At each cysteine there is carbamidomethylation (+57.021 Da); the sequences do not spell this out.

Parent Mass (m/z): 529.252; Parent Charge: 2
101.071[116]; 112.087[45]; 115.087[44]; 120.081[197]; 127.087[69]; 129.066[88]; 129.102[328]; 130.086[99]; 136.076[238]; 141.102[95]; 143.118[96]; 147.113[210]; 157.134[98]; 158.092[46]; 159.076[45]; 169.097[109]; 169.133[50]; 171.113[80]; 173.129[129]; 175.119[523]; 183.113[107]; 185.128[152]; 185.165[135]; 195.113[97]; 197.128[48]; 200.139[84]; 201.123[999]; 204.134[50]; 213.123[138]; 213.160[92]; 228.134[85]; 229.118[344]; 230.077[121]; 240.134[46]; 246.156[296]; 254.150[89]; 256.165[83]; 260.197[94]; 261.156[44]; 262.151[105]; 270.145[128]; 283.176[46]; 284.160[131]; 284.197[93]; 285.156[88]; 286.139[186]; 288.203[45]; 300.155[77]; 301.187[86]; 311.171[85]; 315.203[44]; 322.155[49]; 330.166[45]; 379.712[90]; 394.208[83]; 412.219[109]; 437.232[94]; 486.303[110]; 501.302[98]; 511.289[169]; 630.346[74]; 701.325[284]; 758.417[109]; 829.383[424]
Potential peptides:
* DLGASYYP(+15.99)R (prob. 35%)
Peak annotations: 112.087 is R-17 immonium, 136.076 is Y immonium, 158.092 is y_1-17, 175.119 is y_1, 201.123 is a_2, 229.118 is b_2, 286.139 is b_3, 701.325 is y_5, 829.383 is y_7

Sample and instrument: Proteins were cut into peptides with trypsin. The instrument in this experiment was Q Exactive HF.